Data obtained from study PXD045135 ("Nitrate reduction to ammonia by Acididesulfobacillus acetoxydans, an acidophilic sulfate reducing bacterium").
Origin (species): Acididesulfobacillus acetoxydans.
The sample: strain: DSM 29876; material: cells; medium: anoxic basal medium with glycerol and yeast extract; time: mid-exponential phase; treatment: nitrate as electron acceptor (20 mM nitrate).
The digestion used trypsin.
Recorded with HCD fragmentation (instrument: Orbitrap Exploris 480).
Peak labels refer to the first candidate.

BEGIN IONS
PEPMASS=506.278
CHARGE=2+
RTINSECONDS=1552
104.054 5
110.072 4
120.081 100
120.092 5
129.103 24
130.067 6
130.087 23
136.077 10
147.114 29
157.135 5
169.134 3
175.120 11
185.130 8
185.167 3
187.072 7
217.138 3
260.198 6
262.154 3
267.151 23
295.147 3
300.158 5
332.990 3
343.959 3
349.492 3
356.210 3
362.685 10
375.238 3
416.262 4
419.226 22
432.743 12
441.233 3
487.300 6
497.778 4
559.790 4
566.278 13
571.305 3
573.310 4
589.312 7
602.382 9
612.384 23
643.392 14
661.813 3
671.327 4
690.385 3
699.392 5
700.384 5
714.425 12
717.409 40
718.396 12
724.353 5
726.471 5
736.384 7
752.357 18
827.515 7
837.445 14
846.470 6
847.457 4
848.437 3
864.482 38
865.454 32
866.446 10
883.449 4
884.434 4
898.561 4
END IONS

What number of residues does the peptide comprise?
Residue count: 7.

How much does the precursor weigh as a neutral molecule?
1010.541 Da, i.e. (m/z − 1.00728) × 2.

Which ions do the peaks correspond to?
{"120.081": "imm F", "129.103": "y1-H2O", "130.087": "y1-NH3", "147.114": "y1", "260.198": "y2", "267.151": "a2", "295.147": "b2", "432.743": "y6++", "566.278": "b4", "571.305": "int. DRWL", "602.382": "y4", "699.392": "y5-H2O", "700.384": "y5-NH3", "717.409": "y5", "752.357": "b5", "846.470": "y6-H2O", "847.457": "y6-NH3", "864.482": "y6"}

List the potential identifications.
FFDRWLK
Certainty: 99%
Probably mixed in: IALAGVAGLAR/2 at m/z 506.32, with y1 175.120, b2 185.130, y4 416.262, y5 487.300, y7 643.392, y9 827.515